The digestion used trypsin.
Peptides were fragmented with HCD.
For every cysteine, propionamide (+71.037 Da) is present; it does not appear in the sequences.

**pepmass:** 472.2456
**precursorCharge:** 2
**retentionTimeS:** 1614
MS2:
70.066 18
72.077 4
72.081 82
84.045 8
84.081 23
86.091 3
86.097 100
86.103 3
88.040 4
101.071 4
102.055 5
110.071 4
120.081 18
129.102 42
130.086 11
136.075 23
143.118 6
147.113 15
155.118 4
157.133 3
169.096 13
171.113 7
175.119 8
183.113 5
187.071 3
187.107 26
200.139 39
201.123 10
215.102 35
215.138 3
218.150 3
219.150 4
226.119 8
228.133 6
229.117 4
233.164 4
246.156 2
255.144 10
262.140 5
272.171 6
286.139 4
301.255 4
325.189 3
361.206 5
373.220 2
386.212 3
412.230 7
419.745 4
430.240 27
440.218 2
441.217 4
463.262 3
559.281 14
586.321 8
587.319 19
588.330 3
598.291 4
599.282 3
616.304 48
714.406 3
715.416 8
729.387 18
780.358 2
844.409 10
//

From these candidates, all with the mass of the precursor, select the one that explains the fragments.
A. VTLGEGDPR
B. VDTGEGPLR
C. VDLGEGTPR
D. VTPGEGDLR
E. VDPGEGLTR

The peptide is VDLGEGTPR (C). Matched ions (b and y): 4 for A, 4 for B, 9 for C, 3 for D and 4 for E.

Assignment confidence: 0.99
Fragment annotation: imm P (70.066); imm V (72.081); imm E-H2O (84.045); imm L/I (86.097); imm D (88.040); imm E (102.055); int(LG-CO) (143.118); int(LG) (171.113); y1 (175.119); int(GE) (187.071); a2 (187.107); int(DL-CO) (201.123); b2 (215.102); int(DL) (229.117); y2-NH3 (255.144); y2 (272.171); int(DLG) (286.139); y3 (373.220); y4-H2O (412.230); y4 (430.240); y5 (559.281); y6-H2O (598.291); y6-NH3 (599.282); y6 (616.304); y7 (729.387); y8 (844.409)